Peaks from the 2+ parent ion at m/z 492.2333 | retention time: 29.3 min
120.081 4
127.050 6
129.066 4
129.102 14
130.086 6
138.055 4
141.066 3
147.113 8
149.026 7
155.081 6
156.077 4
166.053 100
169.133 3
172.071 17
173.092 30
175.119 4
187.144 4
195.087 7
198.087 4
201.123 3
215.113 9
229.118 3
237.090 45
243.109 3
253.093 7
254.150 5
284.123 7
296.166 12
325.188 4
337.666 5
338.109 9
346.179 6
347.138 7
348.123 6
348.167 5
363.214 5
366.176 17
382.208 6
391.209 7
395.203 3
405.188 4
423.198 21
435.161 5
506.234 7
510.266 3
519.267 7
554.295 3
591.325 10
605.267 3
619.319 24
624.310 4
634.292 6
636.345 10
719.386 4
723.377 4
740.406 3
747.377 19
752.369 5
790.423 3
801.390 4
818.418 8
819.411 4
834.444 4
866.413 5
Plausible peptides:
#1 IDHGPVQAM(+15.99) (high, 99%)
Mods: oxidation on M9; Chemical formula: C41H66N12O14S; Precursor mass error: -2.2 ppm; Matched intensity: 63%; Order not fixed by the main ion series: I1-D2, P5-V6
Fragment assignments:
166.053 y1
237.090 y2
229.118 b2
366.176 b3
423.198 b4
619.319 b6
747.377 b7
818.418 b8
173.092 y2-CH4SO
347.138 y3-H2O
348.123 y3-NH3
554.295 y6-CH4SO
348.167 b3-H2O
405.188 b4-H2O
801.390 b8-NH3
201.123 a2
395.203 a4
591.325 a6
719.386 a7
790.423 a8
155.081 int(GP)
195.087 int(HG)
253.093 int(DH)
254.150 int(GPV)
325.188 int(PVQ)
382.208 int(GPVQ)
391.209 int(HGPV)

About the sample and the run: Material from Marchantia polymorpha was analysed. The proteins were cleaved with trypsin. For these measurements the instrument was Orbitrap Exploris 480 and fragmentation was done by HCD.